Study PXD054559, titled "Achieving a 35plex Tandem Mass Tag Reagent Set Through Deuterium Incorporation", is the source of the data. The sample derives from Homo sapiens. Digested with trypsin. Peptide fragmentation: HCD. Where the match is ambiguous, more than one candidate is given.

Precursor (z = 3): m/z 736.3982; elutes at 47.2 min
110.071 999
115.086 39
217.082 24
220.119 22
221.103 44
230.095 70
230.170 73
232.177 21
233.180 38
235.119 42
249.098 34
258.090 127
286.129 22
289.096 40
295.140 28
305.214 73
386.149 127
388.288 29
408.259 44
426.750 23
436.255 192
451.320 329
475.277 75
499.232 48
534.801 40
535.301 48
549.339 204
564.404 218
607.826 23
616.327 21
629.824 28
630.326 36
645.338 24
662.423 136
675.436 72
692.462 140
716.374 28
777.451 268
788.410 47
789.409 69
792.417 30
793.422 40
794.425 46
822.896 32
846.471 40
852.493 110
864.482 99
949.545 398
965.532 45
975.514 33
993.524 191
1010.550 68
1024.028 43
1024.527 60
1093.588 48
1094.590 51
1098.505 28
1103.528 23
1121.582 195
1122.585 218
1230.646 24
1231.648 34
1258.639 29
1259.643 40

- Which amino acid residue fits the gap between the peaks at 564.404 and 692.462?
  The step is 128.058; glutamine (Q) has residue mass 128.059 and matches it.

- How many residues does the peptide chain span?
  A total of 13 residues.

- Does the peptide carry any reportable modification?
  Yes. To report: a TMTpro tag on the N-terminus, carbamidomethylation on C10 and a TMTpro tag on K13.

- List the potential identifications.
  [TMTpro]-MLLDSEQHPC[Carbamidomethyl]QLK[TMTpro] (high, 99%)

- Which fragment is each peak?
  immonium H: 110.071
internal-SE: 217.082
internal-PC[Carbamidomethyl]-CO: 230.095
internal-HP: 235.119
internal-PC[Carbamidomethyl]: 258.090
internal-C[Carbamidomethyl]Q: 289.096
cleaved tag: 305.214
internal-PC[Carbamidomethyl]Q: 386.149
a1: 408.259
y4++: 426.750
b1: 436.255
y1: 451.320
y5++: 475.277
internal-PC[Carbamidomethyl]QL: 499.232
b2: 549.339
y2: 564.404
b8++: 629.824
b8++ M+1: 630.326
b3: 662.423
y3-NH3: 675.436
y3: 692.462
b4: 777.451
b5-H2O: 846.471
y4: 852.493
b5: 864.482
y5: 949.545
a6: 965.532
b6-H2O: 975.514
b6: 993.524
a7: 1093.588
a7 M+1: 1094.590
b7: 1121.582
b7 M+1: 1122.585
a8: 1230.646
a8 M+1: 1231.648
b8: 1258.639
b8 M+1: 1259.643

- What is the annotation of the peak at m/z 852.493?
  m/z 852.493 represents y4, namely the last 4 residues (CQLK), charge 1+.

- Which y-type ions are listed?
  y1, y2, y3, y4 and y5.

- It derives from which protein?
  Pyrroline-5-carboxylate reductase 2 (PYCR2, Q96C36), residues 216 to 228.

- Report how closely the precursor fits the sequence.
  Since the calculated m/z is 736.3985, the error works out to -0.3 ppm.